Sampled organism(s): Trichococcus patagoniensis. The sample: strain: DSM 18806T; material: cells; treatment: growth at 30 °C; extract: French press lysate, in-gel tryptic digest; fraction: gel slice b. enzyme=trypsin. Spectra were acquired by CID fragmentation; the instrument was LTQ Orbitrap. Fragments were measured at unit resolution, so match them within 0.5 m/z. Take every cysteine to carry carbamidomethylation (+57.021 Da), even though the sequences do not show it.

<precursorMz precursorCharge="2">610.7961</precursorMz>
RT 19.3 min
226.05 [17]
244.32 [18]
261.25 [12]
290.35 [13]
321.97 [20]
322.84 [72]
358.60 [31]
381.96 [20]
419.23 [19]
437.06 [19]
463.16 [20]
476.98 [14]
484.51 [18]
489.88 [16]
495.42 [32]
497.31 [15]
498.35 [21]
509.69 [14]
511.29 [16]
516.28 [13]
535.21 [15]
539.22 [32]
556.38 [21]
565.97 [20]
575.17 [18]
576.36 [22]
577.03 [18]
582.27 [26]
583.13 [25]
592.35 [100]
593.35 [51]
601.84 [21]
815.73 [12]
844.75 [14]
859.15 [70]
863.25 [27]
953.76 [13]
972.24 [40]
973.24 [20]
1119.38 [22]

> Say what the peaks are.
859.15 = y8 | 972.24 = y9 | 863.25 = b8 | 1119.38 = y10 | 601.84 = prec-H2O 2+ | 973.24 = y9 isotope | 476.98 = b4 | 516.28 = y5 | 261.25 = y2

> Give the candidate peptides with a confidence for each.
TM[+15.9949]IDLDGTPNK (prob. 0.99)

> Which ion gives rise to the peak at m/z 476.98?
m/z 476.98 is identified as b4, representing the first 4 residues (TMID), charge 1+.

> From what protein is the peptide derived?
Enolase (eno, A0A2T5IN80), residues 93 to 103.

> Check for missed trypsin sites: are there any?
No site was missed.

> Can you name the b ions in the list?
b4 and b8.